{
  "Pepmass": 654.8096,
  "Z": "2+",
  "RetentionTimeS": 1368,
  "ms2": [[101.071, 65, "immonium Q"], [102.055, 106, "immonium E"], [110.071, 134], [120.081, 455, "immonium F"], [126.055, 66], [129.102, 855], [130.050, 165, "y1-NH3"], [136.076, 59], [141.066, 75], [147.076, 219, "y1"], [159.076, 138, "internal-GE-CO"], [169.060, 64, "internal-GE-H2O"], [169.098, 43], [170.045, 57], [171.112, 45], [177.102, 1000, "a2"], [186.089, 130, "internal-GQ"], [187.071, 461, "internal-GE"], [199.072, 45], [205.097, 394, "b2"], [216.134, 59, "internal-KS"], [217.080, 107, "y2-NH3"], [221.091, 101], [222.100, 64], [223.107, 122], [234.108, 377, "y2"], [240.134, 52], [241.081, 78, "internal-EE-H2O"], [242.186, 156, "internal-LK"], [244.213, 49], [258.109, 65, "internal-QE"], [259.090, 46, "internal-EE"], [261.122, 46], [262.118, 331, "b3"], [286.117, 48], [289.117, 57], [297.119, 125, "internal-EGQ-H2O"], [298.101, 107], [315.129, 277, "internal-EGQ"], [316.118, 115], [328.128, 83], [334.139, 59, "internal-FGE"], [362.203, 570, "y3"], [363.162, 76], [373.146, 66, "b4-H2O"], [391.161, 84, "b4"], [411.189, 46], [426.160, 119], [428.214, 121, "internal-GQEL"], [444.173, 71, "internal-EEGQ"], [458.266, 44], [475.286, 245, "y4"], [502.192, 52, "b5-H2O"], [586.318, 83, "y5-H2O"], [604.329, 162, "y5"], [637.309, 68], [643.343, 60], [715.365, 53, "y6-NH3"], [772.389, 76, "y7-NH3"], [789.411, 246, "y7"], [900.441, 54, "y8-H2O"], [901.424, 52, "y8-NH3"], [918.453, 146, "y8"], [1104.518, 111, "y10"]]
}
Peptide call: GFGEEGQELKSQ
Probability correct: 0.99
Molecular formula: C55H85N15O22; Matched intensity: 73%; Backbone bonds with an ion: 9 of 11; Source protein: Calpain-A isoform X1 (LOC103508959, A0A1S3D0P2); Location: 2-13; Precursor neutral mass: 1307.605 Da; Order not shown by the fragments: G1-F2, G6-Q7

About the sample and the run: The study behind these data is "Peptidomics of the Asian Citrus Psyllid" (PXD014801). Origin (species): Diaphorina citri. The study develops methods to extract endogenous peptides from the Asian citrus psyllid, the insect vector of the bacteria causing Huanglongbing, and describes its native peptidome with a focus on candidate neuropeptides. Phenol, chloroform/methanol and TCA/acetone extraction methods were compared. Peptides analyzed as is, no protease digest. What were the spectra measured on? Orbitrap Fusion Lumos.